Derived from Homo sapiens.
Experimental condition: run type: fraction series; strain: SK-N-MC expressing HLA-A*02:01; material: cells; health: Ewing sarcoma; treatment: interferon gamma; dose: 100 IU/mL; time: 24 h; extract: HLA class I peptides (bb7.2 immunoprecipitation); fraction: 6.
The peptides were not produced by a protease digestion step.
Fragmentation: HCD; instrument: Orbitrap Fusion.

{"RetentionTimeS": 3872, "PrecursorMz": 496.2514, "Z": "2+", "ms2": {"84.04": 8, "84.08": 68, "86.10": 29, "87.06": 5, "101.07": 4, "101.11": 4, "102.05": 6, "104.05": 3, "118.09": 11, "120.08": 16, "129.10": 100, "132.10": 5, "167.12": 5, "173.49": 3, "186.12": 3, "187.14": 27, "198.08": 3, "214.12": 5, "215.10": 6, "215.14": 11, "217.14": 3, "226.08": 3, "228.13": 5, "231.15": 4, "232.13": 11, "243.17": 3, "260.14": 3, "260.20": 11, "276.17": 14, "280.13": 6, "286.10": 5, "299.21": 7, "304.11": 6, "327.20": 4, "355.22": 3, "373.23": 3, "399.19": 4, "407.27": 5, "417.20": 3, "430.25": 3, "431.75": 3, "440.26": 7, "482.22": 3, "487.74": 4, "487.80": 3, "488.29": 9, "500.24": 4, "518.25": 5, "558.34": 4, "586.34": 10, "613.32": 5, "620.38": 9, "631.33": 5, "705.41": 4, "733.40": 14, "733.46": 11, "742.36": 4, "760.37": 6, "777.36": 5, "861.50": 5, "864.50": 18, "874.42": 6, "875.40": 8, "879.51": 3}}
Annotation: y(1) (118.09), y(2) (232.13), y(7) (777.36), b(2) (215.14), b(4) (417.20), b(5) (518.25), b(7) (760.37), b(8) (874.42), y(2)-H2O (214.12), y(2)-NH3 (215.10), y(3)-H2O (327.20), b(4)-H2O (399.19), b(5)-H2O (500.24), b(7)-H2O (742.36), a(2) (187.14), precursor-NH3^2+ (487.74), int. DST-H2O (286.10), int. DST (304.11), Imm-E-H2O (84.04), Imm-L/I (86.10), Imm-N (87.06), Imm-E (102.05)
Best candidate: TLDSTEINV
Reliability: 0.98
Modified residues: none | Monoisotopic mass: 990.4870 Da | Share of listed intensity explained: 30% | Source protein: Inositol polyphosphate 1-phosphatase (INPP1, P49441) | Position in protein: 135-143 | Taxon: Homo sapiens | Precursor neutral mass: 990.488 Da | Order not shown by the fragments: T1-L2, D3-S4, E6-I7
Looks chimeric with: KMLGGVFKI (2+, m/z 496.80): y(1) (132.10), b(2) (260.14), y(2) (260.20), b(3) (373.23), y(3) (407.27), b(4) (430.25), b(6) (586.34), y(6) (620.38), b(7) (733.40), y(7) (733.46), b(8) (861.50), y(8) (864.50)